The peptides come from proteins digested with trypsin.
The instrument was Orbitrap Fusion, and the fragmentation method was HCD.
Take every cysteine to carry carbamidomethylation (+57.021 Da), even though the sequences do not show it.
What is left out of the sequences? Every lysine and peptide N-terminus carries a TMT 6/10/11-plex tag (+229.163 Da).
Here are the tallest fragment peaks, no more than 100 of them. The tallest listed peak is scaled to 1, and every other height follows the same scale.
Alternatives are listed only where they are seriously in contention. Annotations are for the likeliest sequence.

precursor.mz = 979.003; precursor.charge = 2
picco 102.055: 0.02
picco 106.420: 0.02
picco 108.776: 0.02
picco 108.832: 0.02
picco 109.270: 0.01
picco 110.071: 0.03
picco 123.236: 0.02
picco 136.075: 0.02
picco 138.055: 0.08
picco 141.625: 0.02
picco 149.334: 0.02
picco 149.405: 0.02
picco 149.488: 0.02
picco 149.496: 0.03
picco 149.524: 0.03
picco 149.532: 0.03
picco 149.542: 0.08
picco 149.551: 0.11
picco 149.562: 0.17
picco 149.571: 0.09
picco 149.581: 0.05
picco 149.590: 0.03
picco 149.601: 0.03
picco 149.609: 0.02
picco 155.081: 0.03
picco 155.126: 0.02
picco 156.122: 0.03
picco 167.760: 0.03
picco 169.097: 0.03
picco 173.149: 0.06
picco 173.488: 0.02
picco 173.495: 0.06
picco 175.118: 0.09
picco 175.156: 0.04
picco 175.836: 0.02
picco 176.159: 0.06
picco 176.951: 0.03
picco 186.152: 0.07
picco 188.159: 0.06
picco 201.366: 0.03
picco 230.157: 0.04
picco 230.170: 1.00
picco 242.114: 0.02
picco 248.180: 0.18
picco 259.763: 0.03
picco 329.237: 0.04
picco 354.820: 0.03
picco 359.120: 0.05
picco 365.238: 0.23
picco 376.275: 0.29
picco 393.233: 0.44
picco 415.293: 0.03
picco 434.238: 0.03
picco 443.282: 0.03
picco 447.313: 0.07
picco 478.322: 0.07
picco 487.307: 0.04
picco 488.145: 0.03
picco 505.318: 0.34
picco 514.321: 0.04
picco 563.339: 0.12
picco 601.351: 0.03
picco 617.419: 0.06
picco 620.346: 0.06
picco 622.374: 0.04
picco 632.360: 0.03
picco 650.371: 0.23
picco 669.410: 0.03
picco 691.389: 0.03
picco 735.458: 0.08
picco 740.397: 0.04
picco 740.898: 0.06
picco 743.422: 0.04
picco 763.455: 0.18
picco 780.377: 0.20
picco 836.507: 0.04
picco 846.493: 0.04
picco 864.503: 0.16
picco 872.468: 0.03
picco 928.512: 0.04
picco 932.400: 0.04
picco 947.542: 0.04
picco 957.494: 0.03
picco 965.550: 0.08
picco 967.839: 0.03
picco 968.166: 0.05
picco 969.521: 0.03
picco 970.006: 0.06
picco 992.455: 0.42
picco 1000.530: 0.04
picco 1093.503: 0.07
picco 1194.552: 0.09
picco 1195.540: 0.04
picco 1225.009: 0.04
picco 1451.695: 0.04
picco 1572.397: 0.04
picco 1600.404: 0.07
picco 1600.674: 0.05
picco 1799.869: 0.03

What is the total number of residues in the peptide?
Its length is 13 residues.

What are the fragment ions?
{"y(1)": 376.275, "y(2)": 505.318, "y(3)": 620.346, "y(4)": 780.377, "y(6)": 992.455, "y(7)": 1093.503, "y(8)": 1194.552, "y(11)": 1451.695, "b(1)": 393.233, "b(3)": 563.339, "b(4)": 650.371, "b(5)": 763.455, "b(6)": 864.503, "b(7)": 965.550, "y(2)-H2O": 487.307, "b(4)-H2O": 632.360, "b(6)-H2O": 846.493, "b(7)-H2O": 947.542, "a(1)": 365.238, "a(2)": 478.322, "a(4)": 622.374, "a(5)": 735.458, "a(6)": 836.507, "parent-H2O^2": 970.006, "internal PDCD": 488.145, "imm(E)": 102.055, "imm(Y)": 136.075, "intact tag": 230.170}

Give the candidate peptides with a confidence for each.
YLGSLTTPDCDEK - 0.99

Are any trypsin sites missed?
None present.

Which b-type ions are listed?
b1, b3, b4, b5, b6 and b7.

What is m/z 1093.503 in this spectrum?
m/z: 1093.503 | Ion: y(7) | Description: the last 7 residues (TPDCDEK), charge 1+

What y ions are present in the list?
y1, y2, y3, y4, y6, y7, y8 and y11.